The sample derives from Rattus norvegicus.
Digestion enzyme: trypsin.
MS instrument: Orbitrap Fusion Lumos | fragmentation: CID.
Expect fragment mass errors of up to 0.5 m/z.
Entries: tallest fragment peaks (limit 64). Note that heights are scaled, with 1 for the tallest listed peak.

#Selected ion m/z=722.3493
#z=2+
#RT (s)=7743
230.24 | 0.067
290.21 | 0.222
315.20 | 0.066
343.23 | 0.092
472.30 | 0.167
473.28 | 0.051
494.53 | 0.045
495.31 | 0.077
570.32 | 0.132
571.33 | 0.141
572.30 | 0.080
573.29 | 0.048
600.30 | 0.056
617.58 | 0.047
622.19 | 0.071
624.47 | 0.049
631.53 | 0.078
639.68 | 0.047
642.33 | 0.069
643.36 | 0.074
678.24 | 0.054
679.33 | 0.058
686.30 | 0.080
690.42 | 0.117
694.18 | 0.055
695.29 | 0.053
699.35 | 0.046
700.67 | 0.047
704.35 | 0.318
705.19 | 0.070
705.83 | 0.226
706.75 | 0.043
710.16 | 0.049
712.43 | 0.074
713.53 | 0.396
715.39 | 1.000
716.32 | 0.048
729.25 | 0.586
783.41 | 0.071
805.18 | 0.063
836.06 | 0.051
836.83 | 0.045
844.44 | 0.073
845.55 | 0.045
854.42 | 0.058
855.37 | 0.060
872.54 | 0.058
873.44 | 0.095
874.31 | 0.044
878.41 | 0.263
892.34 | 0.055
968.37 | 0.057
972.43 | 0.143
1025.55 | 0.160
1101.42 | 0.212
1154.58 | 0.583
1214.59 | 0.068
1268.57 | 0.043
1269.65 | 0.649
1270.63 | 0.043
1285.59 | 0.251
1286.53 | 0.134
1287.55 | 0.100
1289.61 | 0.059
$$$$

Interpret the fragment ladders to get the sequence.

At charge 2+, a precursor m/z of 722.3493 gives a neutral mass of 1442.684 Da.

The y ladder begins at 19.018 (water plus a proton) and is read from the C-terminus:
y2 290.21: +271.19 = a gap, perhaps D + R
y 729.25: +439.04 = residues left unassigned
y 844.44: +115.19 = D
y 972.43: +127.99 = Q
y 1101.42: +128.99 = E
Interval from the last y ion to the full peptide (MH+): 342.27 = L/I with the terminal +229.16

b ladder from the N-terminus, baseline proton = 1.007:
b1 343.23: +342.22 = L/I with the terminal +229.16
b2 472.30: +129.07 = E
b3 600.30: +128.00 = Q
b4 715.39: +115.09 = D
b5 878.41: +163.02 = Y
b6 1025.55: +147.14 = F
b7 1154.58: +129.03 = E
b8 1269.65: +115.07 = D
Remaining mass between the last b ion and MH+ - H2O: 156.03 = R

The peptide [TMT6plex]-IEQDYFEDR is the match, with a theoretical mass of 1442.688 Da. Caveat: nothing in these steps tells L from I.

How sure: 99%
Identified fragments: {"y2": 290.21, "y5": 729.25, "y6": 844.44, "y7": 972.43, "y8": 1101.42, "b1": 343.23, "b2": 472.30, "b3": 600.30, "b4": 715.39, "b5": 878.41, "b6": 1025.55, "b7": 1154.58, "b8": 1269.65, "a1": 315.20, "precursor-H2O²⁺": 713.53, "b2 13C": 473.28, "b4 13C": 716.32, "y6 13C": 845.55, "b8 13C": 1270.63}